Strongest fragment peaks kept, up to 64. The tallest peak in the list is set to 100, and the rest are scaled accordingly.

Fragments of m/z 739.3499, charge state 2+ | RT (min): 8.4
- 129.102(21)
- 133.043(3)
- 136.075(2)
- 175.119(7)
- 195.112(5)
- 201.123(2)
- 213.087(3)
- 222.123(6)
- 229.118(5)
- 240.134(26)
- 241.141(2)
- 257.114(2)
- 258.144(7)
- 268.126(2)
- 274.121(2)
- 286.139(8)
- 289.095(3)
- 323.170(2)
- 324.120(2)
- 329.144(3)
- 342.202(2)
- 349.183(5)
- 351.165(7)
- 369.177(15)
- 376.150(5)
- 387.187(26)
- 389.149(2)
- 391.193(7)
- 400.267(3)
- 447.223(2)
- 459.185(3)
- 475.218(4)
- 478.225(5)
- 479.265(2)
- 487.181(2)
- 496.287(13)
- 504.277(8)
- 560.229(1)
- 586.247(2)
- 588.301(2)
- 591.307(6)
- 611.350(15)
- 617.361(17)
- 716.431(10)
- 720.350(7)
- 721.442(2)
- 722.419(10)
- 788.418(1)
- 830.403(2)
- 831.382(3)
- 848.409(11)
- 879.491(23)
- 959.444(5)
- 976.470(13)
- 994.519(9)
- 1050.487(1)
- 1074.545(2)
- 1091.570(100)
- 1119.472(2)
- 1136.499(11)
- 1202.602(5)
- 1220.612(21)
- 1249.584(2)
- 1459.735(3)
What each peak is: 976.470: y8, 848.409: y7, 1136.499: y9, 720.350: y6, 175.119: y1, 591.307: y5, 478.225: y4, 959.444: y8-NH3, 229.118: b2, 349.183: y3, 133.043: imm(C(cam)), 831.382: y7-NH3, 201.123: a2, 342.202: b3, 1249.584: y10, 830.403: y7-H2O, 1119.472: y9-NH3
Likeliest peptide: LDLC[+57.0215]QQEIESSR (0.99)
Modifications: carbamidomethylation on C4
Monoisotopic mass: 1476.6879 Da
Precursor mass error: -1.8 ppm
Intensity explained: 18%
Bonds covered: 9 of 11
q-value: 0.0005
Observed mass: 1476.685 Da
Residues whose order the peaks leave open: L1-D2

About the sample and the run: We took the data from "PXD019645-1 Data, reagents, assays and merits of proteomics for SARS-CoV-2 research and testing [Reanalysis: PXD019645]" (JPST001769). Digested with trypsin. Data acquired on Orbitrap Fusion Lumos.